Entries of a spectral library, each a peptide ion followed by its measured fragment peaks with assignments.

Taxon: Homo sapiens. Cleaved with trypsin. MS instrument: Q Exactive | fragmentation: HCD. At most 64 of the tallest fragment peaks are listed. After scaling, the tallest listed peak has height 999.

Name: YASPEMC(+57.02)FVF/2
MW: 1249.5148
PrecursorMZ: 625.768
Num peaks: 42
119.12 56
120.08 999 immonium F
128.02 44
129.10 55
133.04 115 immonium C(cam)
133.09 115
136.08 116 immonium Y
138.99 52
140.14 50
146.10 55
166.09 418 y1
175.12 59
195.08 52
204.65 48
207.11 58 a2
219.15 67
224.10 53
227.10 101 internal-PE
235.11 78 b2
265.15 73 y2
308.11 107 internal-C(+57.02)F
322.14 61 b3
358.14 93 internal-PEM
364.55 53
407.18 102
435.29 58
439.15 58 internal-MC(+57.02)F
463.03 62
511.71 55
518.17 75 internal-PEMC(+57.02)
526.32 76
548.23 60 b5
648.83 52
654.77 51
679.27 92 b6
767.41 54
821.29 57 b7-H2O
839.31 59 b7
857.50 68
953.47 51
968.37 70 b8-H2O
1073.28 59
Probability correct: 99%

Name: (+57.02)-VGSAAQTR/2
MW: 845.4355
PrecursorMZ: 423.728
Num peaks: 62
110.07 154
112.09 47 immonium R-NH3
113.07 23
115.09 38
120.08 97
129.07 28
129.10 999 a1
130.09 29
141.10 24
147.11 21
149.02 46
158.09 38 y1-NH3
169.10 45
171.08 26
175.12 231 y1
186.12 77 a2
205.38 28
214.12 128 b2
217.08 35
217.80 73
221.96 36
238.12 24
249.12 26
256.13 34
257.84 20
266.96 22
278.02 55
301.15 31 b3
309.16 23
309.64 28
315.18 222
342.67 31
359.20 120
361.69 29
363.70 72
370.17 25
373.18 45
392.21 54
392.70 35
393.69 24
401.20 135
404.22 45 y3
405.69 28
406.20 34
414.21 54
414.70 115
473.25 98
475.26 118 y4
476.26 32
487.23 49
488.22 29
546.30 100 y5
576.29 24
612.32 40
633.33 335 y6
643.32 41
671.31 36
672.33 91 b7
690.22 39
690.35 793 y7
702.35 94
727.35 43
Probability correct: 85%